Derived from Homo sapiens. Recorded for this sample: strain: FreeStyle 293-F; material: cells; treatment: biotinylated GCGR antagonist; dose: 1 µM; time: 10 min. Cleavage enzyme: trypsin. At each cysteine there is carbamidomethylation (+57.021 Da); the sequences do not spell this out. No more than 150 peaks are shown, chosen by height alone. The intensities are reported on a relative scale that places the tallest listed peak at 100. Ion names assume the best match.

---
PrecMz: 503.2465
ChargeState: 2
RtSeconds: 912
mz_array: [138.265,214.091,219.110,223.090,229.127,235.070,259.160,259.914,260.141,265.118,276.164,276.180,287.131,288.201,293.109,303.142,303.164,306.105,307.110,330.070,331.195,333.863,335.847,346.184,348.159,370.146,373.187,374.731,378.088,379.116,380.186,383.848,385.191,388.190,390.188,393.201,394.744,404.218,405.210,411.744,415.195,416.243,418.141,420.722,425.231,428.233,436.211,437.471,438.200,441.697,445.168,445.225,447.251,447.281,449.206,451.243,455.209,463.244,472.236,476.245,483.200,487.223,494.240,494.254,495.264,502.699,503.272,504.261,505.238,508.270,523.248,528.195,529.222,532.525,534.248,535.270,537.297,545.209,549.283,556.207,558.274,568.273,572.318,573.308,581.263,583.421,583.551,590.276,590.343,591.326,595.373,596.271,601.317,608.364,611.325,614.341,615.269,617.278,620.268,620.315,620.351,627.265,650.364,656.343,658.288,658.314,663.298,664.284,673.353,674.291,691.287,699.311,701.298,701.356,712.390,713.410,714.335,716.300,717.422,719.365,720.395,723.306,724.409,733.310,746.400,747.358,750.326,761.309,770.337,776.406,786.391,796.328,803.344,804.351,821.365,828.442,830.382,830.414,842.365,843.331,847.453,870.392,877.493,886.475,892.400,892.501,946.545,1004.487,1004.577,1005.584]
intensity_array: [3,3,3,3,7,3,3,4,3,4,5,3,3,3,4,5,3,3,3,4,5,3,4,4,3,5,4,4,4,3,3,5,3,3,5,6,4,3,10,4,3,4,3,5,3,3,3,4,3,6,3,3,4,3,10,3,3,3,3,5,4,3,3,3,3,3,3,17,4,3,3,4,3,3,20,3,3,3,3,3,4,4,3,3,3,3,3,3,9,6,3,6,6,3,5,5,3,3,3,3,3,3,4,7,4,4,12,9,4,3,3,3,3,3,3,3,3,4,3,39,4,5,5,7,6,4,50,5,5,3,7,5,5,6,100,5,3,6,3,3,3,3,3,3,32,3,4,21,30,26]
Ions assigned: y(2) (276.164) | y(3) (405.210) | y(4) (534.248) | y(5) (663.298) | y(6) (750.326) | y(7) (821.365) | y(8) (892.400) | b(5) (472.236) | y(3)-NH3 (388.190) | y(6)-NH3 (733.310) | y(7)-H2O (803.344) | y(7)-NH3 (804.351) | parent-H2O^2 (494.240)
Candidate peptides:
* LAASEEETR, probability 0.99
Formula: C40H68N12O18 | Calculated mass: 1004.4775 Da | Precursor error: +1.0 ppm | Cleavages seen: 7 of 8 | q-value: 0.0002 | Residues the ladder does not order: T8-R9